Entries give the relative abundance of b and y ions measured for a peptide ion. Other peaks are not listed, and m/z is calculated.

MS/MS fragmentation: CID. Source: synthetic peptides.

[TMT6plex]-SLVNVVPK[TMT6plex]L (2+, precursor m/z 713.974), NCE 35
317.202	10	b1
343.244	3	y4^2
430.286	19	b2
489.360	3	y2
499.334	1	y7^2
529.355	23	b3
555.876	3	y8^2
586.413	100	y3
643.398	25	b4
648.426	50	b8^2
685.481	29	y4
742.466	38	b5
784.549	8	y5
841.534	61	b6
898.592	22	y6
997.661	10	y7
1110.745	4	y8

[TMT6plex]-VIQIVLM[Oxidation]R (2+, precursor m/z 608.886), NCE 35
329.239	50	b1
782.534	100	b5
888.534	50	y7
895.618	50	b6

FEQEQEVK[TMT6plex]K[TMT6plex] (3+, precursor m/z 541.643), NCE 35
277.118	18	b2
367.270	92	y2^2
376.276	38	y1
405.177	14	b3
416.805	60	y3^2
481.326	71	y4^2
534.219	20	b4
545.355	4	y5^2
609.877	74	y6^2
624.327	30	b8^2
662.278	9	b5
673.906	100	y7^2
733.534	4	y2
738.427	7	y8^2
791.321	11	b6
890.389	12	b7

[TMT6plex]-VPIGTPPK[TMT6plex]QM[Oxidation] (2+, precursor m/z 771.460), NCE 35
329.239	62	b1
423.241	9	y5^2
426.291	1	b2
539.375	7	b3
596.397	5	b4
607.344	22	y9^2
624.908	7	b8^2
651.370	1	y3
688.937	24	b9^2
697.445	32	b5
748.422	3	y4
845.475	39	y5
946.523	4	y6
1003.544	12	y7
1116.628	2	y8
1213.681	100	y9
1248.808	1	b8

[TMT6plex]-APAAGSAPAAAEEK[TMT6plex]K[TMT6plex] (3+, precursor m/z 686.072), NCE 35
301.207	18	b1
367.270	7	y2^2
376.276	5	y1
431.792	8	y3^2
469.297	5	b3
496.313	4	y4^2
531.832	5	y5^2
540.334	5	b4
567.350	6	y6^2
597.356	4	b5
651.395	29	y8^2
684.388	1	b6
686.914	3	y9^2
730.430	5	y10^2
733.534	6	y2
755.425	16	b7
758.940	19	y11^2
794.459	17	y12^2
829.978	7	y13^2
840.970	8	b14^2
862.576	6	y3
878.504	100	y14^2
923.515	2	b9
991.619	6	y4
994.552	3	b10
1062.656	8	y5
1065.589	2	b11
1133.693	5	y6
1194.632	3	b12
1204.730	2	y7
1301.783	18	y8
1323.674	3	b13
1372.820	2	y9
1516.874	1	y11

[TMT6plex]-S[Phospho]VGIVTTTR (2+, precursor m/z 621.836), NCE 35
175.119	4	y1
276.167	10	y2
289.169	3	y5^2
377.214	19	y3
397.169	42	b1
478.262	69	y4
496.237	2	b2
553.258	13	b3
577.330	76	y5
666.343	58	b4
690.414	23	y6
747.436	85	y7
765.411	60	b5
846.504	100	y8
866.459	2	b6
1068.554	1	b8

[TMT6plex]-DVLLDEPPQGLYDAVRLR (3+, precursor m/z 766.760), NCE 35
288.203	1	y2
307.708	15	y5^2
345.197	6	b1
444.304	6	y3
503.296	1	y8^2
531.806	3	y9^2
557.350	9	b3
595.836	2	y10^2
614.410	10	y5
644.362	7	y11^2
670.434	7	b4
692.888	100	y12^2
729.437	2	y6
757.410	19	y13^2
785.461	62	b5
814.923	3	y14^2
871.465	4	y15^2
892.500	2	y7
914.503	55	b6
977.541	8	y17^2
1005.584	3	y8
1062.605	10	y9
1287.717	1	y11
1684.863	5	b13

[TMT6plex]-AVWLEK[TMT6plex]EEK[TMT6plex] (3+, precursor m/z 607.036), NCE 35
188.642	4	y1^2
301.207	33	b1
376.276	42	y1
400.276	27	b2
496.313	77	y4^2
505.318	25	y2
560.834	29	y5^2
586.355	47	b3
593.373	25	b6^2
617.376	26	y6^2
634.361	17	y3
657.895	25	b7^2
699.439	21	b4
710.416	100	y7^2
722.416	40	b8^2
759.950	89	y8^2
828.482	36	b5
991.619	3	y4
1120.661	3	y5
1233.745	2	y6
1314.782	1	b7
1443.825	1	b8

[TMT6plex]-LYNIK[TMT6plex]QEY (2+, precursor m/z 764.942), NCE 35
343.254	15	b1
506.318	11	b2
545.855	15	b5^2
593.819	2	y7^2
609.884	30	b6^2
620.361	13	b3
674.405	100	b7^2
733.445	15	b4
796.440	16	y4
909.524	15	y5
1023.567	16	y6
1090.703	3	b5
1186.631	23	y7